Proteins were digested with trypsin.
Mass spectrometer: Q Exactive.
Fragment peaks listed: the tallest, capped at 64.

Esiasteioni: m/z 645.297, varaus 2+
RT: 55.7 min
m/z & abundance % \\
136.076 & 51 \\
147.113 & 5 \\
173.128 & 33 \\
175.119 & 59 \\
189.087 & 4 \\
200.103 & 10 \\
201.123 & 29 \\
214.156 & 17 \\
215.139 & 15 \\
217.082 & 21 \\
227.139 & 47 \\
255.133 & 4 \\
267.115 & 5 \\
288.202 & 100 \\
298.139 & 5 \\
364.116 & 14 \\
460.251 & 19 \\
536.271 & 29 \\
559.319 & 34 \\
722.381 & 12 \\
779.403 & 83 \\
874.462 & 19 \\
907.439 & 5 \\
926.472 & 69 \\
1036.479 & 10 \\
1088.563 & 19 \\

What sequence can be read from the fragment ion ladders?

Precursor record: m/z 645.297 | charge 2+ | neutral mass 1288.579 Da.

y-ion series, C-terminus onward, starting at 19.018 (water plus a proton):
y1 175.119: +156.101 = R
y2 288.202: +113.083 = L/I
y4 460.251: +172.049 = perhaps D + G (order unknown)
y5 559.319: +99.068 = V
y6 722.381: +163.062 = Y
y7 779.403: +57.022 = G
y8 926.472: +147.069 = F
From the final y ion to the whole peptide (MH+): 363.11 = an unresolved gap

The b ions, taken from the N-terminus, build up from a proton (1.007):
b2 217.082: +216.075 = perhaps C + L/I, or D + T, or E + S (order unknown)
b3 364.116: +147.034 = M(+15.99)

So far the sequence reads <gap 216.075>M(+15.99)FGYV<gap 172.049>LR, with masses in place of the unread parts. Read L as L or I.

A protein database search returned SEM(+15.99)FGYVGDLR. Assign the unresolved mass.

Gap 216.075 -> SE (216.075)
Gap 172.049 -> GD (172.048)
Calculated mass 1288.576 Da; observed 1288.579 Da.

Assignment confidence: 99%
Interpreted peaks: y1 = 175.119; y2 = 288.202; y4 = 460.251; y5 = 559.319; y6 = 722.381; y7 = 779.403; y8 = 926.472; b2 = 217.082; b3 = 364.116; a2 = 189.087; immonium Y = 136.076